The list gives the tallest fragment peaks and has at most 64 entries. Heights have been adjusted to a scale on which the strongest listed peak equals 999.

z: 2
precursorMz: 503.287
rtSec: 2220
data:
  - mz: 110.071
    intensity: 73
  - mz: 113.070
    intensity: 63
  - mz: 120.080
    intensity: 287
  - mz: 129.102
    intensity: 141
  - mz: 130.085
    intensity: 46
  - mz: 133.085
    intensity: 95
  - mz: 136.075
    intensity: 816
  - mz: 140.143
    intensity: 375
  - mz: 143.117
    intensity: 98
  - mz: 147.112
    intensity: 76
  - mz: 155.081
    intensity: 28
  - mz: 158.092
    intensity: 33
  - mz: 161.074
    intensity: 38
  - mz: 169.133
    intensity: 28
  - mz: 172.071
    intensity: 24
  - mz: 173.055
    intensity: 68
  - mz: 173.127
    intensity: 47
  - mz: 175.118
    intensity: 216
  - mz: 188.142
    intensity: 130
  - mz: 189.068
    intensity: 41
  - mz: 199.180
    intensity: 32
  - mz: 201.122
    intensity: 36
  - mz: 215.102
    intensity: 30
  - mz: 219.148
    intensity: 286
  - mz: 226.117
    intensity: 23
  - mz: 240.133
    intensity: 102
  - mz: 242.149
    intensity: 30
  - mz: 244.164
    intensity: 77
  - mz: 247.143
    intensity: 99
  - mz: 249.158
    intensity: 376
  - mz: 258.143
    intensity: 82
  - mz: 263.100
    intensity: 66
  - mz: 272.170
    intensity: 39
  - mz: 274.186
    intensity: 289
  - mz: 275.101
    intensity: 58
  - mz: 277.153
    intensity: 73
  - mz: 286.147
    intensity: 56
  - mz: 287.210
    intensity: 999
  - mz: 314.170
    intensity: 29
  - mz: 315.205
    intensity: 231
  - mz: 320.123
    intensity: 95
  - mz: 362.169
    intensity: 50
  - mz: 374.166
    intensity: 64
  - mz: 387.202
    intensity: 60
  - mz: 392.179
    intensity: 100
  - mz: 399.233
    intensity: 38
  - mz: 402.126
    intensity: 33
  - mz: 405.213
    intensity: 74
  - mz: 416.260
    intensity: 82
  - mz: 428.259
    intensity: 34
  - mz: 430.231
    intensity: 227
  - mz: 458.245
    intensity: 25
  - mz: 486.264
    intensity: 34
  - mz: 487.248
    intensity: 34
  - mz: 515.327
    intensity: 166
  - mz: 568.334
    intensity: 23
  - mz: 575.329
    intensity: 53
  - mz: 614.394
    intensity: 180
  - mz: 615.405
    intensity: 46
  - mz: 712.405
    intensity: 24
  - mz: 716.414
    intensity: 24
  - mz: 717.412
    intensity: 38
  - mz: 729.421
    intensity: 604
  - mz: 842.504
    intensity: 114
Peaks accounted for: y1 175.118, y3 416.260, y4 515.327, y5 614.394, y6 729.421, y7 842.504, b2 277.153, b3 392.179, y1-NH3 158.092, y2-NH3 286.147, y3-NH3 399.233, b3-H2O 374.166, a2 249.158, internal DVV 314.170, imm. Y 136.075
Likeliest peptide: YLDVVLQR
How sure: secure
Modifications: none
Molecular formula: C46H76N12O13
Calculated monoisotopic mass: 1004.5655 Da
Matched intensity: 37%
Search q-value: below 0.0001
Organism: Homo sapiens
Precursor neutral mass: 1004.559 Da
Order not shown by the fragments: L6-Q7

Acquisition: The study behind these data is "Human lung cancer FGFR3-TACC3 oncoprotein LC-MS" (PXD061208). Species: Homo sapiens. Conditions of this sample: strain: A549; material: cell lysate immunoprecipitate; extract: anti-FLAG immunoprecipitation. Digestion protease: trypsin. Recorded with HCD fragmentation (instrument: Orbitrap Exploris 480).